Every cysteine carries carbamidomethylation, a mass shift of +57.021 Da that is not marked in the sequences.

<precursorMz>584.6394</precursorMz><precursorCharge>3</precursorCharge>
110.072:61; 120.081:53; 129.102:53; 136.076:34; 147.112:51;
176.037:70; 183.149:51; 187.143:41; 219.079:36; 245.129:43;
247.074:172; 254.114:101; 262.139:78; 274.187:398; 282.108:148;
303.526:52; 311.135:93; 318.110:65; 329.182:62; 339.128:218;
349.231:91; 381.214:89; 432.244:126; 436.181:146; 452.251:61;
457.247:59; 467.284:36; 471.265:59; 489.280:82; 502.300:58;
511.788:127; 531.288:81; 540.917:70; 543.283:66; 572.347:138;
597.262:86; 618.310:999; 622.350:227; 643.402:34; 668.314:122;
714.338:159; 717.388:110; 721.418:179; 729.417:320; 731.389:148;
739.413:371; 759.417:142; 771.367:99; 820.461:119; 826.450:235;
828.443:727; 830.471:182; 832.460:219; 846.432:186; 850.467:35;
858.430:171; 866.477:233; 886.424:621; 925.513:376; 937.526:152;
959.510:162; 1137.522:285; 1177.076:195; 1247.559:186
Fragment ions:
  274.19 y2 +VR
  502.30 y4 +LD
  729.42 y6 +NL
  866.48 y7 +H
  937.53 y8 +A
  714.34 b6
  886.42 b8 +TA
  1137.52 b10 +HN
  597.26 b5-H2O
  858.43 a8
  110.07 immonium H
Match: (+27.99)-RDDVTVTAHNLLDVR (0.55) / RDDVT(+27.99)VTAHNLLDVR (0.05)

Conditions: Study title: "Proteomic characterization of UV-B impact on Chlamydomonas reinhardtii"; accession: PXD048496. Sample: Chlamydomonas reinhardtii. Recorded for this sample: material: cells, membrane-enriched pellet; treatment: control (UV-B blocked); time: 16 h; medium: High Salt Medium. Proteins were cut into peptides with trypsin. Instrument = Q Exactive HF.